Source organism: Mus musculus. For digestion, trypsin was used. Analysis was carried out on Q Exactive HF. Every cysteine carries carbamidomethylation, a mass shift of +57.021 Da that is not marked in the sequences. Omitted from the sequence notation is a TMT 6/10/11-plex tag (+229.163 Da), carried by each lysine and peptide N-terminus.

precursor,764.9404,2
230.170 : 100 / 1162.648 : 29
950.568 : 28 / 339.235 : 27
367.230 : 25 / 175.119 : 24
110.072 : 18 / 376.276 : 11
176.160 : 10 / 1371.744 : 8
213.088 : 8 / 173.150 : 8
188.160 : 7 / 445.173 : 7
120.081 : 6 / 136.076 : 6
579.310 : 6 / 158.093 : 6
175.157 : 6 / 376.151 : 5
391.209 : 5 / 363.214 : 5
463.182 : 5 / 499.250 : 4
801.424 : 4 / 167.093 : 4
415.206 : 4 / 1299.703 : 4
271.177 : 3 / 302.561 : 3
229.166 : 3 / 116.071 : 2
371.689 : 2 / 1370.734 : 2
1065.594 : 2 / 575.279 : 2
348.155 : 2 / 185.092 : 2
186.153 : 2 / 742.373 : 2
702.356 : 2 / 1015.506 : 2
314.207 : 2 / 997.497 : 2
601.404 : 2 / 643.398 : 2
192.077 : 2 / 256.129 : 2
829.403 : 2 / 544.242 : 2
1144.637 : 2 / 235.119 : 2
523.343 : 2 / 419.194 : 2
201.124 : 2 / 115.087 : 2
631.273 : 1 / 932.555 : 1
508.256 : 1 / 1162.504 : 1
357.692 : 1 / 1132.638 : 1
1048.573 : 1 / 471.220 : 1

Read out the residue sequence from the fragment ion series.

Charge 2+ and m/z 764.9404 put the neutral mass of the precursor at 1527.866 Da.

y ions, from the C-terminus, starting at water plus a proton (19.018):
y1 175.119: +156.101 = R
y 601.404: +426.285 = a gap of unknown composition
y 950.568: +349.164 = a gap of unknown composition
y 1065.594: +115.026 = D
y 1162.648: +97.054 = P
From: last y ion; to: whole peptide (MH+); difference: 366.23 = H with the terminal +229.16

b series (read from the N-terminus; start 1.007, a proton):
b1 367.230: +366.223 = H with the terminal +229.16
b3 579.310: +212.080 = a gap (could be D + P, in either order)
b4 742.373: +163.063 = Y
b5 829.403: +87.030 = S
b7 1015.506: +186.103 = a gap (could be S + V, in either order)

b 829.403 plus y 601.404 differs from the neutral mass plus two protons by 99.07 = V
b 1015.506 plus y 601.404 differs from the neutral mass plus two protons by 87.03 = S
b 1015.506 plus y 175.119 differs from the neutral mass plus two protons by 339.26 = a gap of unknown composition

These singly charged ions give only part of the sequence: HPDYSVS[339.26 Da]R.

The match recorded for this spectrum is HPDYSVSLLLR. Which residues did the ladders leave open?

LLL accounts for the 339.26 gap (calc. 339.252).
Total: 1527.861 Da calculated, 1527.866 Da from the precursor.

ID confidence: confident, 99%
What each peak is: 110.072 [immonium H], 136.076 [immonium Y], 158.093 [y1-NH3], 175.119 [y1], 185.092 [int. PD-CO], 201.124 [int. SL], 213.088 [int. PD], 230.170 [intact tag], 271.177 [y2-NH3], 314.207 [int. SLL], 339.235 [a1], 367.230 [b1], 376.151 [int. PDY], 415.206 [b5 2+], 463.182 [int. PDYS], 499.250 [b7-H2O 2+], 508.256 [b7 2+], 579.310 [b3], 601.404 [y5], 742.373 [b4], 829.403 [b5], 932.555 [y8-H2O], 950.568 [y8], 997.497 [b7-H2O], 1015.506 [b7], 1048.573 [y9-NH3], 1065.594 [y9], 1144.637 [y10-H2O], 1162.648 [y10]